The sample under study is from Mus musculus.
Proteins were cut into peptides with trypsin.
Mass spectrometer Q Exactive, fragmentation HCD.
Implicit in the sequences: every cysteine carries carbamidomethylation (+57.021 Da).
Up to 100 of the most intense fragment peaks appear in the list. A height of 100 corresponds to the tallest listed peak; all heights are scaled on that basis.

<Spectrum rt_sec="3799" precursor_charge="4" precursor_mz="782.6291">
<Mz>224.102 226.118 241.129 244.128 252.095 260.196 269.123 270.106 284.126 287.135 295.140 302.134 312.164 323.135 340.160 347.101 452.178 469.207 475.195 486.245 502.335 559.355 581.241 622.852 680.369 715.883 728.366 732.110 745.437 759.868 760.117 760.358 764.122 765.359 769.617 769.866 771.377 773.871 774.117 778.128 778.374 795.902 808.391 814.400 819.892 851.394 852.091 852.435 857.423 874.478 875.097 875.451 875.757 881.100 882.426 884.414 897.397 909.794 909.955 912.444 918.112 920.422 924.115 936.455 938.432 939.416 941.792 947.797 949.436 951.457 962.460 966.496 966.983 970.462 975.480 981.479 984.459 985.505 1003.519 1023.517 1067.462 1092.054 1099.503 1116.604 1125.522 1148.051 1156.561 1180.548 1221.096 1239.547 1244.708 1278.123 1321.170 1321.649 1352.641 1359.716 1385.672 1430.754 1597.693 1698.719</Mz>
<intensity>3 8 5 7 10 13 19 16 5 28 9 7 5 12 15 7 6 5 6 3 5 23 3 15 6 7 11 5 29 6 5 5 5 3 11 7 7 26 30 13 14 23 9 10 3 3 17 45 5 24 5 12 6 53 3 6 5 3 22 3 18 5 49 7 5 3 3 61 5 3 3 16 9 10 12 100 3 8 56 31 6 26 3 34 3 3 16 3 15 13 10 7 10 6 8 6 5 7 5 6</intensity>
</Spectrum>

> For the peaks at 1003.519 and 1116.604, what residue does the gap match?
Between the peaks lies a gap of 113.085, matching leucine or isoleucine (L/I), for which the residue mass is 113.084.

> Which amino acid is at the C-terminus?
Lysine (K)

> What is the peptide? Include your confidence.
1) GQTAESLEEHNLDICADKIEEWGK(+114.04)IK (confidence 95%)

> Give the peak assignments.
981.48,y24^3+
947.80,y23^3+
1003.52,y7
881.10,y21^3+
924.12,y22^3+
852.44,y13^2+
1116.60,y8
1023.52,y16^2+
745.44,y5
287.14,b3
1092.05,y17^2+
874.48,y6
795.90,y12^2+
559.36,y4
909.96,y14^2+
269.12,b3-H2O
852.09,y20^3+
1156.56,y18^2+
966.50,y15^2+
270.11,b3-NH3
340.16,b4-H2O
622.85,y9^2+
1221.10,y19^2+
778.37,precursor-NH3^4+
778.13,precursor-H2O^4+
260.20,y2
728.37,y17^3+
814.40,y19^3+
1244.71,y9
985.51,y7-H2O
771.38,y18^3+
1430.75,y11
244.13,int. DK
347.10,int. CAD
715.88,y11^2+
302.13,int. TAE
475.20,int. CADK
680.37,y10^2+
1359.72,y10
469.21,b5-H2O
502.34,y3
760.36,b14-H2O^2+
284.13,int. TAE-H2O
1385.67,y22^2+
1148.05,y18-NH3^2+
486.25,int. WGK(+114.04)

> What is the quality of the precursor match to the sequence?
Error -1.8 ppm vs. calculated m/z 782.6305.

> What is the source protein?
NADPH oxidase 2 (Cybb, Q61093), residues 230 to 255.

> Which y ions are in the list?
y2, y3, y4, y5, y6, y7, y8, y9, y10, y11, y12, y13, y14, y15, y16, y17, y18, y19, y20, y21, y22, y23 and y24.

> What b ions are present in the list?
b3.